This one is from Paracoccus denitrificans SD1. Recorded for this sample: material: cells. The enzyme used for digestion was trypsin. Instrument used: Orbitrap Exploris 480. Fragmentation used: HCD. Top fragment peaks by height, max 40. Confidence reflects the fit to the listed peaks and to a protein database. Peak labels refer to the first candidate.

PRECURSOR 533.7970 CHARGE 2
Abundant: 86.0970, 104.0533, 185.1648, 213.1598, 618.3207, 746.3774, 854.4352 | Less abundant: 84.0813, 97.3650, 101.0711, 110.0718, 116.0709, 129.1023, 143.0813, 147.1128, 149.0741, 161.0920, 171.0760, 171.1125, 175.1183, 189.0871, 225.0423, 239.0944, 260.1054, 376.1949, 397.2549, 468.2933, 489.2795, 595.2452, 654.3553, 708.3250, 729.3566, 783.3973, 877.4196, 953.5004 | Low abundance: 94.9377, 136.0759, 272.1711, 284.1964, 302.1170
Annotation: 147.1128: y1 +K, 397.2549: y3 +HL, 468.2933: y4 +A, 654.3553: y6 +GE, 783.3973: y7 +E, 854.4352: y8 +A, 953.5004: y9 +V, 213.1598: b2 +IV, 284.1964: b3 +A, 129.1023: y1-H2O, 185.1648: a2, 171.1125: int(VA), 84.0813: imm. K-NH3, 86.0970: imm. L/I, 110.0718: imm. H
Interpretation: IVAEGEAHLK (99%)
Modified residues: none; Chemical formula: C47H79N13O15; Backbone bonds with an ion: 7 of 9; Protein: 5-bromo-4-chloroindolyl phosphate hydrolysis protein (Pden_0535, A1AZF3); Organism: Paracoccus denitrificans; Neutral mass: 1065.579 Da